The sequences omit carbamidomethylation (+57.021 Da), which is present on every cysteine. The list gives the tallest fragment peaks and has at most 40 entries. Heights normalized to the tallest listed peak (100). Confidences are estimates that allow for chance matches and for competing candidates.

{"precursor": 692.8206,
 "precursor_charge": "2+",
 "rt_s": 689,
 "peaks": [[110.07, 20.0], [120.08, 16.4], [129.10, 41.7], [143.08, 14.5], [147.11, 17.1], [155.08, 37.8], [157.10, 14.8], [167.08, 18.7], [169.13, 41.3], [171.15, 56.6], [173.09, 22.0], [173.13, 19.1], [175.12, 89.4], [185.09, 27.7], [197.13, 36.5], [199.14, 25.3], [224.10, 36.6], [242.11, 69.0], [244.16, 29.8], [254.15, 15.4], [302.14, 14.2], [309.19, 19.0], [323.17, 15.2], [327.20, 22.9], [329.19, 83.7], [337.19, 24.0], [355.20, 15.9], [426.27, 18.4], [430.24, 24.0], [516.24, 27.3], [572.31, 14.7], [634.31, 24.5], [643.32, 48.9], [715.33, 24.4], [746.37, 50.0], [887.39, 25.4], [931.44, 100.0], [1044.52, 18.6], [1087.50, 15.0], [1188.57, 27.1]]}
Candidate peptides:
#1 AEPSLGDAQPEDR [90%]
Modifications: none; Molecular formula: C56H89N17O24; Calculated monoisotopic mass: 1383.6266 Da; Precursor error: +0.0 ppm; Cleavages seen: 5 of 12
Assigned peaks:
173.09 a2
175.12 y1
516.24 y4
715.33 y6
887.39 y8
1087.50 y10

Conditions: Digest: trypsin. The fragmentation method was HCD, and the measurements were made on Q Exactive.